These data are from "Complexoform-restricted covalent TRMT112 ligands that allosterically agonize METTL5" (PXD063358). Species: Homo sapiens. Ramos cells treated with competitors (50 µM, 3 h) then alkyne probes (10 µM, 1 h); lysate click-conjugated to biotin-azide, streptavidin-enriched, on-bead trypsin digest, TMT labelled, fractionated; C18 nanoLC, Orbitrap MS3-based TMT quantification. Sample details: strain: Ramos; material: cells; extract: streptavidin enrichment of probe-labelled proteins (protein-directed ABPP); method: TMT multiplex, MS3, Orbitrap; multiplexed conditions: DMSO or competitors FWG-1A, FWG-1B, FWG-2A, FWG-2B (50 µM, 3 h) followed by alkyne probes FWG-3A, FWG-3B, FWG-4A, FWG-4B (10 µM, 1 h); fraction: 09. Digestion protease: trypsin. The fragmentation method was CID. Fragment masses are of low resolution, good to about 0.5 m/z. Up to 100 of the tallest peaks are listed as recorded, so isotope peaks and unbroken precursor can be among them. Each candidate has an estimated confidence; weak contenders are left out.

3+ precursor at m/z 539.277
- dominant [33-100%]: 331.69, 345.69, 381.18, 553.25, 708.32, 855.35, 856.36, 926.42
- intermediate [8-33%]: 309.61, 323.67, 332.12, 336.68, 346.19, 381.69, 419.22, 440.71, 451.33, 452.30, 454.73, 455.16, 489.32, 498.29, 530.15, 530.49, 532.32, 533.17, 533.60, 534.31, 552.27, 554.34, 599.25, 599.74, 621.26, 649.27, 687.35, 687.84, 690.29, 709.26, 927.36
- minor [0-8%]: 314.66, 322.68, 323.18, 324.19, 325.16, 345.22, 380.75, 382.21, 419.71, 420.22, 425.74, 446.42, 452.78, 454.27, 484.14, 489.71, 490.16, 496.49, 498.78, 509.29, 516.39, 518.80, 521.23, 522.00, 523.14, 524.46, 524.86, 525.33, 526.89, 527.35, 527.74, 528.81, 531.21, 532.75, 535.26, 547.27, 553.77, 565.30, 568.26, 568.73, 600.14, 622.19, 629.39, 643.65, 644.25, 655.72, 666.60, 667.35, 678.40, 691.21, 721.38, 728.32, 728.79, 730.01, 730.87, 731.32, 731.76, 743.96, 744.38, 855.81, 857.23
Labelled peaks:
mz,ion
345.69,b3^2
381.18,b4^2
419.22,y3
454.73,b5^2
489.32,b6-18^2
498.29,b6^2
532.32,y9^2
553.25,b2
599.25,b8^2
621.26,y5
622.19,y5+i
690.29,b3 or y6-18
708.32,y6
709.26,y6+i
855.35,y7
926.42,y8
927.36,y8+i
Peptide: (tmtpro)-FTHAFSSDLMR
Posterior probability: 99%
Other contenders: n/a
Formula: C66[13C]7H111N17[15N]2O20S | Calculated mass: 1614.8149 Da | Explained intensity: 48% | Bond coverage: 6 of 10 | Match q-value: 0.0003 | Source protein: Fructose-2,6-bisphosphatase TIGAR (TIGAR, Q9NQ88) | Protein positions: 51-61 | Species: Homo sapiens | Stretches of unproven order: F1-T2, S7-D8, L9-R11